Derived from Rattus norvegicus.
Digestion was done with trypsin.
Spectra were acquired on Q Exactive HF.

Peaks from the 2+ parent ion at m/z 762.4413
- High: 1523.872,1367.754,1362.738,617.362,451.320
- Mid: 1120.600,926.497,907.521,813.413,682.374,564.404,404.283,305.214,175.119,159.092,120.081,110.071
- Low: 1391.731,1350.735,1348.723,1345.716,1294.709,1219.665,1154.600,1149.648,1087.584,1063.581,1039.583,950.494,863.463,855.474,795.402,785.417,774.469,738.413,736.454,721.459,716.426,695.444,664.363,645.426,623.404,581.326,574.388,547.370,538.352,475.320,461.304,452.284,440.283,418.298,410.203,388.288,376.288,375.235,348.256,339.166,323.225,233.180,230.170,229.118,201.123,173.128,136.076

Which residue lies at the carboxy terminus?
R, arginine.

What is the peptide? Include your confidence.
(tmtpro)-VGLFADIEISR (prob. 99%)

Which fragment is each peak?
imm F: 120.081
y1: 175.119
whole tag: 305.214
y3: 375.235
a1: 376.288
b1: 404.283
b2: 461.304
b3: 574.388
y5: 617.362
b4: 721.459
y7-H2O: 785.417
b6: 907.521
y8: 950.494
y9: 1063.581
y10: 1120.600
b8: 1149.648
p: 1523.872

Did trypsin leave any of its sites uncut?
No site was missed.

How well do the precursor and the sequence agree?
Using the theoretical m/z of 762.4413, one obtains an error of 0.0 ppm.